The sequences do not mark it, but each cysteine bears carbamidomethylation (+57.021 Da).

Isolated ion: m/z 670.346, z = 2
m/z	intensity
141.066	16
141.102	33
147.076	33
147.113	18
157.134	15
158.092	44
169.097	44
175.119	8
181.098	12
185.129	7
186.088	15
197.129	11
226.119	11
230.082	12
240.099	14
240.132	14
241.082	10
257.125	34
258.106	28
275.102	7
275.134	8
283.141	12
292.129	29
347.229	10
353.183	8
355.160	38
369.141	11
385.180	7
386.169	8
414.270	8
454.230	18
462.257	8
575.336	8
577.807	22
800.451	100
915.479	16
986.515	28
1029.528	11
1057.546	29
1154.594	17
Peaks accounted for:
141.102 → AP-CO internal
147.113 → y1
158.092 → a2
169.097 → AP internal
186.088 → b2
226.119 → PQ internal
240.132 → APA internal
283.141 → b3
347.229 → y3
355.160 → PAAD internal
454.230 → DPQL internal
462.257 → y4
575.336 → y5
577.807 → y11++
800.451 → y7
915.479 → y8
986.515 → y9
1057.546 → y10
1154.594 → y11
Candidate: NAPAADPQLDSLK
Posterior probability: 99%
Not ruled out: none
Chemical formula: C57H94N16O21
Theoretical neutral mass: 1338.6779 Da
Protein match: Replicative DNA helicase (dnaB, Q1LLX2)
Protein positions: 2-14

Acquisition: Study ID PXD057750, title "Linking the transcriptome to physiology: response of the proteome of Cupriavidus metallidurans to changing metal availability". Sample from Cupriavidus metallidurans CH34. Enzyme: trypsin. The fragmentation method was HCD, and the measurements were made on Orbitrap Exploris 480.